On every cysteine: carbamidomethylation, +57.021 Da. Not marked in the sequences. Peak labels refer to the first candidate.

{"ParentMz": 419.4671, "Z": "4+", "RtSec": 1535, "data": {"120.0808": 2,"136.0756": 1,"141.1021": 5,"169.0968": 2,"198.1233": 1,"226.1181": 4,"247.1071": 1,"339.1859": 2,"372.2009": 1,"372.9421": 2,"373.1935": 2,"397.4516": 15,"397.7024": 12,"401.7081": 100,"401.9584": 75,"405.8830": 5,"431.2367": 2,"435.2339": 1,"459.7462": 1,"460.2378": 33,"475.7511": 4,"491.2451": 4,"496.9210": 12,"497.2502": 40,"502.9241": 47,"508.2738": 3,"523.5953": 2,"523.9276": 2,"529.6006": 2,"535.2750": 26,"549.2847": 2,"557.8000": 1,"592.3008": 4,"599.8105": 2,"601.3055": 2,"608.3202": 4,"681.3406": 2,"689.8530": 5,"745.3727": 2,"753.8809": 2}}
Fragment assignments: y(3) = 435.2339 | y(8)(2+) = 557.8000 | y(8)(3+) = 372.2009 | y(9)(2+) = 608.3202 | y(9)(3+) = 405.8830 | y(10)(2+) = 689.8530 | y(10)(3+) = 460.2378 | y(11)(2+) = 753.8809 | y(11)(3+) = 502.9241 | y(12)(3+) = 535.2750 | y(12)(4+) = 401.7081 | b(2) = 169.0968 | y(7)-NH3(2+) = 475.7511 | y(8)-NH3(2+) = 549.2847 | y(9)-NH3(2+) = 599.8105 | y(10)-NH3(2+) = 681.3406 | y(11)-NH3(2+) = 745.3727 | a(2) = 141.1021 | imm(F) = 120.0808 | imm(Y) = 136.0756 | y(12)(4+) 13C = 401.9584
First choice: APQYTFGYRRPYR
Match confidence: 98%
Modifications: none | Calculated monoisotopic mass: 1673.8427 Da | Share of listed intensity explained: 74% | Bonds covered: 6 of 12 | Observed mass: 1673.839 Da

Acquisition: The sample: run type: standard. Fragmentation = HCD. Sample: chemically synthesised peptides.